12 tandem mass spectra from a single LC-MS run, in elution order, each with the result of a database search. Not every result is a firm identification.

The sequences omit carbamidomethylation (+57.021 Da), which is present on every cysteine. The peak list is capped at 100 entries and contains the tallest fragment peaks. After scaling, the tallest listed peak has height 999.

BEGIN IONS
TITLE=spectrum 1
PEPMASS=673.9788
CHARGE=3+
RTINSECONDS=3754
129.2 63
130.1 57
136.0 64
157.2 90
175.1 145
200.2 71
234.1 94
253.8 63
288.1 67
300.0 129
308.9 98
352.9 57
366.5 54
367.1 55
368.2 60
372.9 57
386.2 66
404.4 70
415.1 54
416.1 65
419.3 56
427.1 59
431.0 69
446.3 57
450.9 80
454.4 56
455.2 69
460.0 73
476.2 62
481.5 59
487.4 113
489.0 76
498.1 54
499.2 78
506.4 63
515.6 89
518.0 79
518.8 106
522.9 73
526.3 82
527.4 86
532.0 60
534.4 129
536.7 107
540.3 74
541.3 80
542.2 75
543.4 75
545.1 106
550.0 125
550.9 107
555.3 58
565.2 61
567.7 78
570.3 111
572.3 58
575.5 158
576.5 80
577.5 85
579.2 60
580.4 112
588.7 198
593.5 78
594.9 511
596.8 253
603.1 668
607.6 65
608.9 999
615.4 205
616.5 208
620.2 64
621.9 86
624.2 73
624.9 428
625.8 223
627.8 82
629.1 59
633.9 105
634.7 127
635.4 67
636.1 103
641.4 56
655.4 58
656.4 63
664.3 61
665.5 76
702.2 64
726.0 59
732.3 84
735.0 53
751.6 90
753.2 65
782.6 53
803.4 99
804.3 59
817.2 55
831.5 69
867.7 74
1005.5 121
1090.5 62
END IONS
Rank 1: RVSGSTAGDSSIASS(ph)SSNLR isolated at M+1 - outside chance; RVSGSTAGDSSIASSS(ph)SNLR isolated at M+1 - outside chance; RVSGSTAGDSSIAS(ph)SSSNLR isolated at M+1 - outside chance; RVSGSTAGDS(ph)SIASSSSNLR isolated at M+1 - outside chance
The doubt is over which residue is modified.
Peak assignments (first sequence): 175.1 (y1); 594.9 (y11^2); 487.4 (b5); 831.5 (b9); 1005.5 (b11); 157.2 (y1-18); 450.9 (b10-18^2); 803.4 (y8-98 or a9)

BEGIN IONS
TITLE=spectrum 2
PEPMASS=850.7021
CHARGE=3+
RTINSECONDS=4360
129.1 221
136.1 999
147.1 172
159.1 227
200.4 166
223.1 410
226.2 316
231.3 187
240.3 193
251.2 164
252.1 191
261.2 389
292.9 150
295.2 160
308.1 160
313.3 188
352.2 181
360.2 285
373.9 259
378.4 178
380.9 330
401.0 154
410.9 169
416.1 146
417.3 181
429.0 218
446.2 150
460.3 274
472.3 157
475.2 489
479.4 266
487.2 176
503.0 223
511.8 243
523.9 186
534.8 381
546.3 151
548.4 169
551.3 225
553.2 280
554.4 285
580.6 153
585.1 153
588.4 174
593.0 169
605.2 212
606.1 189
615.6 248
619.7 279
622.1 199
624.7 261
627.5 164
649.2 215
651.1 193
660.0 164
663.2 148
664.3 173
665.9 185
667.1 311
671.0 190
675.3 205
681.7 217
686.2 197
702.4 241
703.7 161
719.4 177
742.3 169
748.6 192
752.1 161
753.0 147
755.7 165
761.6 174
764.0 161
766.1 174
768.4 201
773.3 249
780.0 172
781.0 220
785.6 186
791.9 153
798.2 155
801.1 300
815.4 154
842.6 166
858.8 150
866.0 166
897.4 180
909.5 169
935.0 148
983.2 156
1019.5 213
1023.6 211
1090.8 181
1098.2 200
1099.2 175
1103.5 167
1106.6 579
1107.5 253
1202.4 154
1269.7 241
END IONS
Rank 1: ASYGSGGNSQNQEYSSDDNIDVNK isolated at M+1 - secure
Bond coverage: 12 of 23
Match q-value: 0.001
Residues whose order the peaks leave open: A1-S2, Y3-Q10, Q12-E13, S16-D18
Peak assignments: 147.1 (y1); 261.2 (y2); 360.2 (y3); 475.2 (y4); 588.4 (y5); 702.4 (y6); 1019.5 (y9); 1106.6 (y10); 1269.7 (y11); 764.0 (y13^2); 159.1 (b2); 909.5 (b10); 1023.6 (b11); 766.1 (b15^2); 129.1 (y1-18); 136.1 (imm(Y)); 1107.5 (y10+i)

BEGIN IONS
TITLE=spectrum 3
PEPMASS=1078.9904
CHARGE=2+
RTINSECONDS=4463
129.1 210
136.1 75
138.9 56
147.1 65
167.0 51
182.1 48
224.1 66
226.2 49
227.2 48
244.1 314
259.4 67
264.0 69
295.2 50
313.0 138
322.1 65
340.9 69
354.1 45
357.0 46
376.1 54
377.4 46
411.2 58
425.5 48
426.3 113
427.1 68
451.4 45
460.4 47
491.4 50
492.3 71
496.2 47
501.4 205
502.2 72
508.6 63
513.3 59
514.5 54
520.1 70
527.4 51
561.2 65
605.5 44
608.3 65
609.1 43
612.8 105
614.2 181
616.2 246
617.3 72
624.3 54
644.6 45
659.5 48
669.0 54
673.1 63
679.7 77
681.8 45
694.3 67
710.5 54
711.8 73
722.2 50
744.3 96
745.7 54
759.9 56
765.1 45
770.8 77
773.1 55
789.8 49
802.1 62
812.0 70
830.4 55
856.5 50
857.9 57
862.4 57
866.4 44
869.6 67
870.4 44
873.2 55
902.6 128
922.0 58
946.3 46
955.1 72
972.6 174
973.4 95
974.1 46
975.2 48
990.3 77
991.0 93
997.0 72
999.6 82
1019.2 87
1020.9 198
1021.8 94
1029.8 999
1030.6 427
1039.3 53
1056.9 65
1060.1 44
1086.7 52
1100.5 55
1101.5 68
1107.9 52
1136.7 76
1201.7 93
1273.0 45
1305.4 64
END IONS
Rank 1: RTAGDDGALDQTENTSIS(ph)PK isolated at M+1 - probable
Bond coverage: 8 of 19
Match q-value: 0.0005
Residues whose order the peaks leave open: R1-D5, G7-A8, L9-D10, T12-I17
Peak assignments: 147.1 (y1); 244.1 (y2); 411.2 (y3); 501.4 (b5); 616.2 (b6); 744.3 (b8); 972.6 (b10); 1100.5 (b11); 226.2 (y2-18); 313.0 (y3-98); 426.3 (y4-98); 513.3 (y5-98); 614.2 (y6-98); 1086.7 (y10-98); 129.1 (a1 or y1-18); 1201.7 (b12 or y11-98); 1029.8 (precursor-98^2); 502.2 (b5+i); 617.3 (b6+i)

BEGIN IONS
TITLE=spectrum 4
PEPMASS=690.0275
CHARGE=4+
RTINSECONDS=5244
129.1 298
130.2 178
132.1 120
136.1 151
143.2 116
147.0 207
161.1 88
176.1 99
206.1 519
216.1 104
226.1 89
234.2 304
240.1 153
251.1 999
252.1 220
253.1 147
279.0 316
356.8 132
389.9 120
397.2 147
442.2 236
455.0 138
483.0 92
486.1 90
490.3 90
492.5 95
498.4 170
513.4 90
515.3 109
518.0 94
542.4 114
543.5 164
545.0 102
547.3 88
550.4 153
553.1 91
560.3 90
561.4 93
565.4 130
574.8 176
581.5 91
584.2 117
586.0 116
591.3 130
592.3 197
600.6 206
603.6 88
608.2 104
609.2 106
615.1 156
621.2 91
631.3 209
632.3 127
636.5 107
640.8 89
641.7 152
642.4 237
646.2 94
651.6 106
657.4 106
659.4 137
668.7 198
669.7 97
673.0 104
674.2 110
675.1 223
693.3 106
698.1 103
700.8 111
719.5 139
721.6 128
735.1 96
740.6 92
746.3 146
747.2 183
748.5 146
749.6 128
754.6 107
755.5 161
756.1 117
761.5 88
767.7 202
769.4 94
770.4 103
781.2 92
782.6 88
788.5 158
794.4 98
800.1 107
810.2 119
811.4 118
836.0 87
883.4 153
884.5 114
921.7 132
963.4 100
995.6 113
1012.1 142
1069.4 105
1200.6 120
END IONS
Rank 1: MFTSTS(ph)PRNS(ph)SSLDSDHDAYYSK isolated at M+1 - outside chance; MFTS(ph)TS(ph)PRNSSSLDSDHDAYYSK isolated at M+1 - outside chance; MFTSTS(ph)PRNSS(ph)SLDSDHDAYYSK isolated at M+1 - outside chance; MFTS(ph)TSPRNS(ph)SSLDSDHDAYYSK isolated at M+1 - outside chance
The doubt is over which residue is modified.
Peak assignments (first sequence): 147.0 (y1); 234.2 (y2); 397.2 (y3); 560.3 (y4); 631.3 (y5); 746.3 (y6); 883.4 (y7); 1200.6 (y10); 657.4 (y11^2); 700.8 (y12^2); 279.0 (b2); 129.1 (y1-18); 251.1 (a2); 136.1 (imm(Y))

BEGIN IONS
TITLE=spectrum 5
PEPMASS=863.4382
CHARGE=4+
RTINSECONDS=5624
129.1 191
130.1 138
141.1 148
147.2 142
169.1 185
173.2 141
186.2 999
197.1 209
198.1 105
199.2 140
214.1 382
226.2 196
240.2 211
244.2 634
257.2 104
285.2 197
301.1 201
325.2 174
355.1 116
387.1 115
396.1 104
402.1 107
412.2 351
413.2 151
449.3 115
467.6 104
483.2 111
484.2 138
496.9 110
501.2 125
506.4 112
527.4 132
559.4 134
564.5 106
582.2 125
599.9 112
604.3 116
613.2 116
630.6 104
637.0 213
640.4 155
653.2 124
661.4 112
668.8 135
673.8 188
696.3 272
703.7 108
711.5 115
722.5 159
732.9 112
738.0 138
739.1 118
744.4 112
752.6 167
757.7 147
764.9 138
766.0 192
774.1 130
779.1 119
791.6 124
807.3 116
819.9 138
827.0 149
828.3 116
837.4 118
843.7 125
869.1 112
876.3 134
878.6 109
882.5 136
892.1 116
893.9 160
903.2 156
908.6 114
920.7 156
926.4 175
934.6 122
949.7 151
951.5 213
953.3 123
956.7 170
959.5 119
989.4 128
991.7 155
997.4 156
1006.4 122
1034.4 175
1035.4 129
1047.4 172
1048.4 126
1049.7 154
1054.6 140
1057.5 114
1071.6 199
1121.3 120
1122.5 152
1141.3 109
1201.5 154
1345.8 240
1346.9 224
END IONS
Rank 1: NVASGAPVQKEEPEQEEIAPSLPS(ph)RNSIPAPK isolated at M+1 - favoured; NVASGAPVQKEEPEQEEIAPS(ph)LPSRNSIPAPK isolated at M+1 - outside chance; NVASGAPVQKEEPEQEEIAPSLPSRNS(ph)IPAPK isolated at M+1 - outside chance
The doubt is over which residue is modified.
Peak assignments (first sequence): 147.2 (y1); 244.2 (y2); 412.2 (y4); 882.5 (y8); 722.5 (y13^2); 214.1 (b2); 285.2 (b3); 696.3 (b8); 129.1 (y1-18); 226.2 (y2-18); 951.5 (y9-98); 1345.8 (y13-98); 197.1 (b2-17); 186.2 (a2); 257.2 (a3); 1346.9 (y13-98+i)

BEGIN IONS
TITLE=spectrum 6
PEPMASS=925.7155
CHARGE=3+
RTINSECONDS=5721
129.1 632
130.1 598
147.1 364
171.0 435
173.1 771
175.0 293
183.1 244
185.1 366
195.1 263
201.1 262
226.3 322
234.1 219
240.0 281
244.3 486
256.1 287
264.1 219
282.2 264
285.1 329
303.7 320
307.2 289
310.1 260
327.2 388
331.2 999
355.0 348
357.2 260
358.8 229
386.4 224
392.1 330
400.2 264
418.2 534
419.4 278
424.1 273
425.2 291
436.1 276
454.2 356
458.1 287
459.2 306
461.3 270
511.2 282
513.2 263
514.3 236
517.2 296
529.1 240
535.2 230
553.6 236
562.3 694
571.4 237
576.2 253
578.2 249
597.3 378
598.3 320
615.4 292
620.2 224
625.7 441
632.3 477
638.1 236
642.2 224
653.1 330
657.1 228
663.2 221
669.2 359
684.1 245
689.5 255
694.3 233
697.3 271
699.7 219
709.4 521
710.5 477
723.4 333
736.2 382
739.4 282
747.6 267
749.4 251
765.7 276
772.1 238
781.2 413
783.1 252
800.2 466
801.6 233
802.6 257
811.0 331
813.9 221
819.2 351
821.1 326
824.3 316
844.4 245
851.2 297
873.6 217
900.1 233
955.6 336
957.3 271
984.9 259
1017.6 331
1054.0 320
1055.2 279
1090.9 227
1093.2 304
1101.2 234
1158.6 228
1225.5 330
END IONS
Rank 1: EAGSNSSNAISLDDDDDDEDFGSSPSK isolated at M+1 - probable
Bond coverage: 9 of 26
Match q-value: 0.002
Residues whose order the peaks leave open: E1-A2, G3-N5, S6-E19, G22-S23
Peak assignments: 147.1 (y1); 234.1 (y2); 331.2 (y3); 418.2 (y4); 562.3 (y6); 709.4 (y7); 824.3 (y8); 1158.6 (y22^2); 201.1 (b2); 459.2 (b5); 129.1 (y1-18); 400.2 (y4-18); 183.1 (b2-18); 327.2 (b4-18); 173.1 (a2)

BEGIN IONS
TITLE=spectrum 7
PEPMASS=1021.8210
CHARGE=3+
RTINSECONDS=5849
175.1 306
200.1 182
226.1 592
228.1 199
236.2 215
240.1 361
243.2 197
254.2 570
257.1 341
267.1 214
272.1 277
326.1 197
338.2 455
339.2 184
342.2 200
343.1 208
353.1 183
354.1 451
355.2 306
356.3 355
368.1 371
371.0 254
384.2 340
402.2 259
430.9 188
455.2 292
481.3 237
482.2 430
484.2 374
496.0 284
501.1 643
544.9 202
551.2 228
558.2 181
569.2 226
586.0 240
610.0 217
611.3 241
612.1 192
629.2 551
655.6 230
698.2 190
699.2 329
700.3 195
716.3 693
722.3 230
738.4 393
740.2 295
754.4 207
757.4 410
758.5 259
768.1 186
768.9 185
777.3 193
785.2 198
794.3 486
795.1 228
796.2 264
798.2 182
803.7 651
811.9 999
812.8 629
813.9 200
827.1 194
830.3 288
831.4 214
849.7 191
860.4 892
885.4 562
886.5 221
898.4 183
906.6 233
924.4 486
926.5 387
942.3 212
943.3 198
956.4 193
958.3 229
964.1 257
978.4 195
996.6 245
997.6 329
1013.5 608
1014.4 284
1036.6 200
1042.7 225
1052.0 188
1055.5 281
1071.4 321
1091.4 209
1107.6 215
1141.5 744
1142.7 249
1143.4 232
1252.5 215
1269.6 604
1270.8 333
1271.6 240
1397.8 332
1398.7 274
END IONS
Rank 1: N(deam)GNDSNINIQPSSVPQQQQQQQQYYR - probable; NGN(deam)DSNINIQPSSVPQQQQQQQQYYR - outside chance
The doubt is over which residue is modified.
Bond coverage: 15 of 25
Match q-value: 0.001
Residues whose order the peaks leave open: N1-D4, S5-I7, I9-Q10, P11-V14, P15-Q16
Peak assignments (first sequence): 175.1 (y1); 338.2 (y2); 501.1 (y3); 629.2 (y4); 757.4 (y5); 885.4 (y6); 1013.5 (y7); 1141.5 (y8); 1269.6 (y9); 1397.8 (y10); 811.9 (y12^2); 402.2 (b4); 716.3 (b7); 830.3 (b8); 1071.4 (b10); 898.4 (b17^2); 611.3 (y4-18); 758.5 (y5+i); 886.5 (y6+i); 1014.4 (y7+i); 1142.7 (y8+i); 1270.8 (y9+i); 1398.7 (y10+i)

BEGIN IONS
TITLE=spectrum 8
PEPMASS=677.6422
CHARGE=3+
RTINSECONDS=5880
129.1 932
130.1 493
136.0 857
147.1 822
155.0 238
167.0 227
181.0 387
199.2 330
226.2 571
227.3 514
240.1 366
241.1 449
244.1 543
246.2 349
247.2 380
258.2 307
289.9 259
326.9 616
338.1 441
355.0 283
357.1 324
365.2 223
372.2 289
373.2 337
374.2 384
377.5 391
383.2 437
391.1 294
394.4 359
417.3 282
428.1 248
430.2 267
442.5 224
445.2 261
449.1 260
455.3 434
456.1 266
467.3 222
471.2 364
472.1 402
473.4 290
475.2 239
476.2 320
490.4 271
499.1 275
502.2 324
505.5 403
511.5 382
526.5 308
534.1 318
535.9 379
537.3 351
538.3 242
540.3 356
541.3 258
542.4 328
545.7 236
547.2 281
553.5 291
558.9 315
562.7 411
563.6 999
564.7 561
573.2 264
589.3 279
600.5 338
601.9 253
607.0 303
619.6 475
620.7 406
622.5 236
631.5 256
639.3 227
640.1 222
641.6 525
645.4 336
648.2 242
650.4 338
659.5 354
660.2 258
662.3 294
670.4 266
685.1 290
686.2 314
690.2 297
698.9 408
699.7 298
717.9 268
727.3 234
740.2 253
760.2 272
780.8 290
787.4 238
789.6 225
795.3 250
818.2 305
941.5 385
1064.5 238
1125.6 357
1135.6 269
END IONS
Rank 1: ENEYGTLDS(ph)PGHLYQVK isolated at M+1 - secure
Bond coverage: 10 of 16
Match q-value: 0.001
Residues whose order the peaks leave open: E1-N2, G5-S9, P10-G11
Peak assignments: 147.1 (y1); 246.2 (y2); 374.2 (y3); 537.3 (y4); 650.4 (y5); 787.4 (y6); 941.5 (y8); 471.2 (y8^2); 499.1 (y13^3); 553.5 (y14^3); 244.1 (b2); 373.2 (b3); 622.5 (b11^2); 129.1 (y1-18); 670.4 (y12-98^2); 355.0 (b3-18); 573.2 (b11-98^2); 136.0 (imm(Y))

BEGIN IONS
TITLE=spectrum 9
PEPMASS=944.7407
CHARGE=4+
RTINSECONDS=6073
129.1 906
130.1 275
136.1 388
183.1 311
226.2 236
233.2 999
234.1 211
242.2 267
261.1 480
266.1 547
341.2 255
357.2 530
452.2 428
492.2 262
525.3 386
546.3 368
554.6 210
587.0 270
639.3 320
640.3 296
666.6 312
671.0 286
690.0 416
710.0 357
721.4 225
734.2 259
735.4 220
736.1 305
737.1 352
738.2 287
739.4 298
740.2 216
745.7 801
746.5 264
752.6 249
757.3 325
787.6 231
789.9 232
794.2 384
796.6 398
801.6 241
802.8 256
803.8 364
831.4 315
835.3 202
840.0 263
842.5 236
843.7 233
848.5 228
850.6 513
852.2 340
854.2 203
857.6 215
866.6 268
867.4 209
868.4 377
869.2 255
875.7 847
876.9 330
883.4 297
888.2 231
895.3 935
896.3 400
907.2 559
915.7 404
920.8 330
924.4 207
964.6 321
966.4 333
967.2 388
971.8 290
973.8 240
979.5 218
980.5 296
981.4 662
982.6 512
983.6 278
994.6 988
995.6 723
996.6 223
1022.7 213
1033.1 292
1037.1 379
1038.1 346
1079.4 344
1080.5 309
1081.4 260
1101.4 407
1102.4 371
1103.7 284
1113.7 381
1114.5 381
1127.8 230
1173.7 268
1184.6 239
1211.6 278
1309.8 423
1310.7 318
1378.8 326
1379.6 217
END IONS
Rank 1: FIPSRPAPKPPSSASASAPIIKS(ph)PVMNSAANVS(ph)PLK isolated at M+1 - probable
Bond coverage: 14 of 35
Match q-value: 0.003
Residues whose order the peaks leave open: F1-I2, P3-K9, P11-A16, S23-V25, M26-N27, S28-A30, N31-S33, P34-K36
Peak assignments: 357.2 (y3); 737.1 (y6); 966.4 (y9); 1211.6 (y11); 261.1 (b2); 994.6 (b9); 546.3 (b10^2); 796.6 (b16^2); 840.0 (b17^2); 875.7 (b18^2); 924.4 (b19^2); 980.5 (b20^2); 1037.1 (b21^2); 1101.4 (b22^2); 129.1 (y1-18); 242.2 (y2-18); 525.3 (y5-98); 639.3 (y6-98); 868.4 (y9-98); 1113.7 (y11-98); 848.5 (b8-18); 233.2 (a2); 866.6 (b8 or b18-18^2); 1184.6 (b23^2 or b24-98^2); 869.2 (y9-98+i); 995.6 (b9+i)

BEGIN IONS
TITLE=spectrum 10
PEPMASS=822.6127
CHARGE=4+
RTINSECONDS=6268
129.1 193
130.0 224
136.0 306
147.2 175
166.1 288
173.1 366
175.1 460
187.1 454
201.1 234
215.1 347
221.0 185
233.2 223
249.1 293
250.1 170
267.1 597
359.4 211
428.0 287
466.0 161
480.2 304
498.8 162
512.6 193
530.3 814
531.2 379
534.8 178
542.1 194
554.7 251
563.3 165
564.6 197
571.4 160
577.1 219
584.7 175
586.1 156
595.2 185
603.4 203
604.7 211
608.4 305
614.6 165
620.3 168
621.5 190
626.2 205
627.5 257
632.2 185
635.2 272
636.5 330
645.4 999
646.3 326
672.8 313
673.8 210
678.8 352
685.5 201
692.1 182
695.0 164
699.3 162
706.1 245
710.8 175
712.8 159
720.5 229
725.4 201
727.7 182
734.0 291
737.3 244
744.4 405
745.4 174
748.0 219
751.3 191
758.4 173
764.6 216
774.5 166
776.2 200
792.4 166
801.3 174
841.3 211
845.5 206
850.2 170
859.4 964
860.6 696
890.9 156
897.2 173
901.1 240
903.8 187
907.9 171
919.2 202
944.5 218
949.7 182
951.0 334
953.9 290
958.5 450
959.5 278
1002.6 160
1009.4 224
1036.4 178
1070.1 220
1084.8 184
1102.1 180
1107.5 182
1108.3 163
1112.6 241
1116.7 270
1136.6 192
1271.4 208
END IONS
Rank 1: EHPFDCN(deam)GPTQIYRSEST(ph)EVDVDGNAIR - probable
Bond coverage: 10 of 27
Residues whose order the peaks leave open: E1-H2, P3-Q11, Y13-E19, G24-N25, A26-I27
Peak assignments: 175.1 (y1); 359.4 (y3); 530.3 (y5); 645.4 (y6); 744.4 (y7); 859.4 (y8); 958.5 (y9); 1002.6 (y17^2); 267.1 (b2); 699.3 (b12^2); 249.1 (b2-18); 678.8 (y12^2 or y18-98^3); 1116.7 (b19-98^2 or y20-98^2); 136.0 (imm(Y)); 531.2 (y5+i); 646.3 (y6+i); 745.4 (y7+i); 959.5 (y9+i)

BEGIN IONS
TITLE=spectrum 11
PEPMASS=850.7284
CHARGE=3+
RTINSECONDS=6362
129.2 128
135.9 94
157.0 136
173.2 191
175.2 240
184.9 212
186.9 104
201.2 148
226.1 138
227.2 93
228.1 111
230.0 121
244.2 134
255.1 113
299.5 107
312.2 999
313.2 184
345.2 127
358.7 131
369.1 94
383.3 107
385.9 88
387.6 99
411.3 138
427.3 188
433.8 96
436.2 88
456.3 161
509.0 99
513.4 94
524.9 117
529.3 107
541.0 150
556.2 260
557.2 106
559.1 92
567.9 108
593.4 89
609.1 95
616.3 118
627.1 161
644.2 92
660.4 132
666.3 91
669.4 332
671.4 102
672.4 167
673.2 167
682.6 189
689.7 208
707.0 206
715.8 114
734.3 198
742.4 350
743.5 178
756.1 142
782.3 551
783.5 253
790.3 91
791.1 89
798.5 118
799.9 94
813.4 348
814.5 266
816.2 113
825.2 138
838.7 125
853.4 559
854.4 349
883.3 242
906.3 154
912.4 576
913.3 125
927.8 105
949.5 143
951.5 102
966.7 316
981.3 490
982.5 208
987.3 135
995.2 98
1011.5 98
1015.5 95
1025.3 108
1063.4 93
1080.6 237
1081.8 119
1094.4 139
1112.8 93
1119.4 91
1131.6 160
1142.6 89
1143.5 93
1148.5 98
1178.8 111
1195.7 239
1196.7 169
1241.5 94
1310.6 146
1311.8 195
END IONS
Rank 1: SRS(ph)TDDAVSLQDN(deam)NLALLEDHR - favoured; SRS(ph)TDDAVSLQDNN(deam)LALLEDHR - outside chance
Peak assignments (first sequence): 175.2 (y1); 312.2 (y2); 669.4 (y5); 782.3 (y6); 853.4 (y7); 966.7 (y8); 1080.6 (y9); 1195.7 (y10); 1310.6 (y11); 244.2 (b2); 742.4 (b6); 813.4 (b7); 912.4 (b8); 529.3 (b5-98); 981.3 (b9-18); 1142.6 (b11-98); 427.3 (y3 or y7^2); 743.5 (b6+i); 854.4 (y7+i); 913.3 (b8+i); 982.5 (b9-18+i); 1081.8 (y9+i); 1196.7 (y10+i)

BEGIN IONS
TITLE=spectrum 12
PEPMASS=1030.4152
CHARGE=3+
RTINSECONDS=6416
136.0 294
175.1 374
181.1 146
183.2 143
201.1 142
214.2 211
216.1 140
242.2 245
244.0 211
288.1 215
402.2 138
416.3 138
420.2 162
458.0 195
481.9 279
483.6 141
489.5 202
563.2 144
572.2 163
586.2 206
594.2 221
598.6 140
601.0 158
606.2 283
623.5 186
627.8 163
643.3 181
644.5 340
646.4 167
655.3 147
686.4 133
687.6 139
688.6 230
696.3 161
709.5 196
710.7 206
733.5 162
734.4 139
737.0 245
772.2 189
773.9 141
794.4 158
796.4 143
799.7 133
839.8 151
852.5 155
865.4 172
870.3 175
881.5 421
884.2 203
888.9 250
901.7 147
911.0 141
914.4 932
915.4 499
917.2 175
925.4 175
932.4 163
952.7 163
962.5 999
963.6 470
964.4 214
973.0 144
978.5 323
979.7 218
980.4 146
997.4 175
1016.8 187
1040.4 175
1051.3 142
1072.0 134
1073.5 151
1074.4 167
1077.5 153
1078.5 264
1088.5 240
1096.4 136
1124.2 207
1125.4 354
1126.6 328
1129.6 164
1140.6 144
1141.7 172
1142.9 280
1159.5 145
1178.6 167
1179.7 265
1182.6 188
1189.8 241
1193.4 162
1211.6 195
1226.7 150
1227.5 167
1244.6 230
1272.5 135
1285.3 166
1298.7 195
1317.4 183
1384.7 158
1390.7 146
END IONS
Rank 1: M(ox)S(ph)DEEHTFETADAGSSATYPMQCSALR isolated at M+1 - probable
Bond coverage: 8 of 26
Residues whose order the peaks leave open: M1-S15, S16-A17, M21-Q22, C23-A25
Peak assignments: 175.1 (y1); 288.1 (y2); 606.2 (y5); 865.4 (y7); 962.5 (y8); 481.9 (y8^2); 1125.4 (y9); 1226.7 (y10); 1384.7 (y12); 1285.3 (b10-18); 696.3 (b12-98^2); 136.0 (imm(Y)); 963.6 (y8+i)

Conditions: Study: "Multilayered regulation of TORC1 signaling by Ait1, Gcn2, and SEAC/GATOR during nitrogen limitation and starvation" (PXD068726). Taxonomy: Saccharomyces cerevisiae. The proteins underwent trypsin digestion. MS instrument: Orbitrap Fusion Lumos. Fragments were measured at unit resolution, so match them within 0.5 m/z.